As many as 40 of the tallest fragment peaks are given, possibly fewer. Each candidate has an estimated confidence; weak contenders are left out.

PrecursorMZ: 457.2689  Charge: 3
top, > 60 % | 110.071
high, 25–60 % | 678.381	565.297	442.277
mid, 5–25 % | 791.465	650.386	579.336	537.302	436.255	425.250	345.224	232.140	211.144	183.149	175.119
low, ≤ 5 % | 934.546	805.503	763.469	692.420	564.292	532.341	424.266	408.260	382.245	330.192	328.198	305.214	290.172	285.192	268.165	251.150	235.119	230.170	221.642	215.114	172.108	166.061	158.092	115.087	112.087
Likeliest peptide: [TMTpro]-MELLHPLGR
Assignment confidence: 0.99
PTMs: a TMTpro tag on the N-terminus
Calculated mass: 1368.7872 Da
Share of listed intensity explained: 95%
Bonds covered: 8 of 8
Observed mass: 1368.785 Da
Fragment ions:
y1 175.119
y2 232.140
y3 345.224
y4 442.277
y4^2 221.642
y5 579.336
y5^2 290.172
y6 692.420
y7 805.503
y8 934.546
b1 436.255
b2 565.297
b3 678.381
b4 791.465
y1-17 158.092
y2-17 215.114
y3-17 328.198
y4-18 424.266
y4-17 425.250
a1 408.260
a2 537.302
a3 650.386
a4 763.469
int. PL-28 183.149
int. PL 211.144
int. HP 235.119
int. LH 251.150
int. PLG 268.165
immonium H 110.071
immonium R-17 112.087
whole tag 305.214

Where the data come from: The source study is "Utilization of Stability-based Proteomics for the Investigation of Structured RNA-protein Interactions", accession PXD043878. The sample is from Homo sapiens. Sample details: strain: LNCaP; material: nuclear lysate. Proteins were proteolysed with trypsin. The peptide ions were fragmented by HCD; the mass spectrometer was Orbitrap Exploris 480.